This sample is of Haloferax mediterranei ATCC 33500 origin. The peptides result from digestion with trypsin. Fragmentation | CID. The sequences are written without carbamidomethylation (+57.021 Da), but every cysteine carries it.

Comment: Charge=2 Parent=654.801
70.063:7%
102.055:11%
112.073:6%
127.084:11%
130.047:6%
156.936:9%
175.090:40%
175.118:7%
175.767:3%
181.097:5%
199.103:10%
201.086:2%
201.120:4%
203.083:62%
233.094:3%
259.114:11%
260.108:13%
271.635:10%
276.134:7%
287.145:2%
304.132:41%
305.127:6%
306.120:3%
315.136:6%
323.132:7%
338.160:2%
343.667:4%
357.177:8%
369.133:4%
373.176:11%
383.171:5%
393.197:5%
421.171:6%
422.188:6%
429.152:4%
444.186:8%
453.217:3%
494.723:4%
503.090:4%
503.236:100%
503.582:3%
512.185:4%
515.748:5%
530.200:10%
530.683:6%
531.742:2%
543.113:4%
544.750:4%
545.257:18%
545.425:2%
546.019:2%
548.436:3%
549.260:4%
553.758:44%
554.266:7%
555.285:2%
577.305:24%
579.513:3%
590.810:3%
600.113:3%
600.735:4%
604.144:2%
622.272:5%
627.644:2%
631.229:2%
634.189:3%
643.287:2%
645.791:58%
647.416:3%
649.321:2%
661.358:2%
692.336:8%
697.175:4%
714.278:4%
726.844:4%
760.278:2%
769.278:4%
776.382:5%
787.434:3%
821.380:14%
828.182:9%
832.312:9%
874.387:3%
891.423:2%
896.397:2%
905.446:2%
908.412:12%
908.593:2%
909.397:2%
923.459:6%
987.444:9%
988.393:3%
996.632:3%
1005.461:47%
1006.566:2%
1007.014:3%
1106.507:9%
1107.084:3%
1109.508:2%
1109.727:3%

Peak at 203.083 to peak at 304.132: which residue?
Delta = 101.049; match: threonine (T) (residue mass 101.048).

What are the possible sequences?
AMTPSEDPAAYR, 99%

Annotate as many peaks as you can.
70.063 (immonium P), 102.055 (immonium E), 175.090 (a2), 175.118 (y1), 203.083 (b2), 233.094 (int. MT), 276.134 (a3), 304.132 (b3), 338.160 (y6-NH3++), 383.171 (b4-H2O), 494.723 (y9-NH3++), 503.236 (y9++), 544.750 (y10-H2O++), 545.257 (y10-NH3++), 553.758 (y10++), 577.305 (y5), 645.791 (precursor-H2O++), 692.336 (y6), 714.278 (b7-H2O), 821.380 (y7), 908.412 (y8), 987.444 (y9-H2O), 1005.461 (y9), 1106.507 (y10)

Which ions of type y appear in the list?
y1, y5, y6, y7, y8, y9 and y10.